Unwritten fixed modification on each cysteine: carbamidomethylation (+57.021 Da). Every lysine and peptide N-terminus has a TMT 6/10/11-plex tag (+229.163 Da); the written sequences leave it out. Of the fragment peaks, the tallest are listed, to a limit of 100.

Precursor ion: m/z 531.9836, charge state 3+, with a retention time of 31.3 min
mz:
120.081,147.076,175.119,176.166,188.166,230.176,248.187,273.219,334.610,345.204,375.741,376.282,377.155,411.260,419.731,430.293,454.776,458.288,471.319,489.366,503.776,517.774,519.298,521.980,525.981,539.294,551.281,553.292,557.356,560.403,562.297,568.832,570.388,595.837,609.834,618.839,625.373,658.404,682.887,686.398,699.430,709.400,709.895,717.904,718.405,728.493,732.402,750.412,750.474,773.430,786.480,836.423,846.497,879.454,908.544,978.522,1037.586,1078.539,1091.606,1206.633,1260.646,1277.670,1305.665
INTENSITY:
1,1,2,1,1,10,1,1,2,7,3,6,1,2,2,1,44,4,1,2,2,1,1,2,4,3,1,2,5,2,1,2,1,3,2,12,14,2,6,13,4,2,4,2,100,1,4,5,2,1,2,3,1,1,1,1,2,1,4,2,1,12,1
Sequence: no confident match
Observed mass: 1592.929 Da

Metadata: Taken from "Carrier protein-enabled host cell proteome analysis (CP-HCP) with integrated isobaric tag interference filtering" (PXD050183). The biological material was derived from Escherichia coli. Sample details: strain: DH5-alpha; material: cell lysate digest; medium: LB broth. Proteins were cut into peptides with trypsin. These are HCD spectra acquired on Orbitrap Fusion.